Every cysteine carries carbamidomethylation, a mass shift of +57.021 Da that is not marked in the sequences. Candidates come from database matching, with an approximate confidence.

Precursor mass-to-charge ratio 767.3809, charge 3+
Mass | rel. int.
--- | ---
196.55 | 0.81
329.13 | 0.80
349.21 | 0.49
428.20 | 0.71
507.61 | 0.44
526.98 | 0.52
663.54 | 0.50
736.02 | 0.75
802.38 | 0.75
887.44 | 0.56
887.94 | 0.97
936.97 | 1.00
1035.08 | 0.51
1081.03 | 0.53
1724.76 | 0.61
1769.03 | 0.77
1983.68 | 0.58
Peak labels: 802.38: y13^2, 887.44: y15^2 +AV, 936.97: y16^2 +V, 329.13: b3 +CPA, 428.20: b4 +V, 887.94: y15^2 M+1
Proposed sequence: CPAVVAVGPCEQLPDYNRVR
How sure: low, 60%
Runners-up: none

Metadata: Source organism: Sparus aurata. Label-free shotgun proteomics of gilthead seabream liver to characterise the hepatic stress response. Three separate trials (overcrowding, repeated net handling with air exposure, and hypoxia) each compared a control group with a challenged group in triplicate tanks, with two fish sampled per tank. Recorded for this sample: material: liver; trial: net handling; time: 45 days. The proteins were cleaved with trypsin. Data acquired on Q Exactive.